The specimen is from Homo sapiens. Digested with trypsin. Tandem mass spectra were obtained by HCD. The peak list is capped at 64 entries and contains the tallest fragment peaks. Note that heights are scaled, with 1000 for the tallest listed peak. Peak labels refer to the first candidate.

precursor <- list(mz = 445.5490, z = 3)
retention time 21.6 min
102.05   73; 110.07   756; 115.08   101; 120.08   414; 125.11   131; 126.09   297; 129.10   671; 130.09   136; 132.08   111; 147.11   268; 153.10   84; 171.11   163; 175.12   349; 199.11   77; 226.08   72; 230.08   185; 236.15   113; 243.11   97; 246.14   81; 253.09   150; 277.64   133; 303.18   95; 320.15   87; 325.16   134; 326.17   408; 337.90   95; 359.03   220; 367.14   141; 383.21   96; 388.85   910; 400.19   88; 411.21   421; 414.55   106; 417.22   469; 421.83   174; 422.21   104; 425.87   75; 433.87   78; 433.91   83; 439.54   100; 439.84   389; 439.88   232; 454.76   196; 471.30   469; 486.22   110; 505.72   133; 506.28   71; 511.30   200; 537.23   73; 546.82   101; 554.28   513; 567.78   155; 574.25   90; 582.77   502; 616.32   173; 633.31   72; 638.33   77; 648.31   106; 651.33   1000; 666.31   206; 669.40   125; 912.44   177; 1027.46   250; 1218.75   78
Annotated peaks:
  110.07 imm H
  120.08 imm F
  171.11 b1
  175.12 y1
  230.08 int. DN
  243.11 int. NQ
  253.09 int. HD
  277.64 y4^2
  303.18 y2
  326.17 y5^2
  388.85 y9^3
  400.19 y3-17
  417.22 y3
  439.54 prec-18^3
  505.72 y8-17^2
  537.23 b4
  554.28 y4
  574.25 y9-17^2
  582.77 y9^2
  651.33 y5
  912.44 y7
  1027.46 y8
Putative peptide: [Acetyl]-KHDNFPHNQR
Conf.: secure
Modified residues: acetylation on the N-terminus
Calculated monoisotopic mass: 1333.6276 Da
Precursor error: -1.8 ppm
Matched intensity: 51%
Bond coverage: 9 of 9
Stretches of unproven order: none